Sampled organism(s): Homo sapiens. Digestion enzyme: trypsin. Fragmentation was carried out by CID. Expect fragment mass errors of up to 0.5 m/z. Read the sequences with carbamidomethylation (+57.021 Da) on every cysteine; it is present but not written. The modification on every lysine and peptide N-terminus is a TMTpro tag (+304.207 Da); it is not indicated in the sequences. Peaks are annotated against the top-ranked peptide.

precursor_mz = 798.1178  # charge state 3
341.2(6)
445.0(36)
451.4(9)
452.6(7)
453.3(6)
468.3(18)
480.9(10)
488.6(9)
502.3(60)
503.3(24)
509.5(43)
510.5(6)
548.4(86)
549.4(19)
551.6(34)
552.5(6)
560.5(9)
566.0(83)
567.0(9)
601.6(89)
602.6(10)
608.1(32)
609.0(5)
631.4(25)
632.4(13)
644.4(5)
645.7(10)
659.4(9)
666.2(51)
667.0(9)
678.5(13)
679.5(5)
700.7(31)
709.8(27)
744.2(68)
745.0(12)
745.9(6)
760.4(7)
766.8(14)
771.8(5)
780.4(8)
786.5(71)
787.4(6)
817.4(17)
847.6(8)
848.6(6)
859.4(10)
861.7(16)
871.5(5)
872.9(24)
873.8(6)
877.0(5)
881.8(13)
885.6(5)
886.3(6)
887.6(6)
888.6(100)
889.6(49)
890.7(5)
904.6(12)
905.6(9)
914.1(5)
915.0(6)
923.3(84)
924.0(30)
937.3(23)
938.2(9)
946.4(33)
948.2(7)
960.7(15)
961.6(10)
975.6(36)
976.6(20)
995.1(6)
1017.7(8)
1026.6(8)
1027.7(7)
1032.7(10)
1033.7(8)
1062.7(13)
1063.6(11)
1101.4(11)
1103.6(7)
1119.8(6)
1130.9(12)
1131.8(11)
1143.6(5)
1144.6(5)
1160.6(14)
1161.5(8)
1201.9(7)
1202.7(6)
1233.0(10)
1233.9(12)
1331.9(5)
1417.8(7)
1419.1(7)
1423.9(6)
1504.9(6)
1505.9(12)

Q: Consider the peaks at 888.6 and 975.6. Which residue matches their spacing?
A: Taking the difference yields 87.0, in agreement with serine (S), residue mass 87.0.

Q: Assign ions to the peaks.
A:
  451.4 y1
  548.4 y2
  888.6 y5
  445.0 y5^2
  975.6 y6
  488.6 y6^2
  1062.7 y7
  847.6 b5
  960.7 b6
  1017.7 b7
  509.5 b7^2
  1130.9 b8
  566.0 b8^2
  1201.9 b9
  601.6 b9^2
  666.2 b10^2
  1417.8 b11
  709.8 b11^2
  1504.9 b12
  923.3 b15^2
  659.4 y3-H2O
  871.5 y5-NH3
  700.7 b11-H2O^2
  744.2 b12-H2O^2
  914.1 b15-H2O^2
  549.4 y2 isotope
  848.6 b5 isotope
  889.6 y5 isotope
  961.6 b6 isotope
  976.6 y6 isotope
  1063.6 y7 isotope
  1202.7 b9 isotope

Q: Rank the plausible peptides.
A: SVNEILGLAESSPNEPK
Match confidence: 0.99

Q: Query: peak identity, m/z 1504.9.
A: The signal at m/z 1504.9 corresponds to b12, namely the first 12 residues (SVNEILGLAESS), charge 1+.

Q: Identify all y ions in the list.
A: y1, y2, y5, y6 and y7.

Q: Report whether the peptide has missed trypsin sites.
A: No missed sites.

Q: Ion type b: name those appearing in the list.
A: b5, b6, b7, b8, b9, b10, b11, b12 and b15.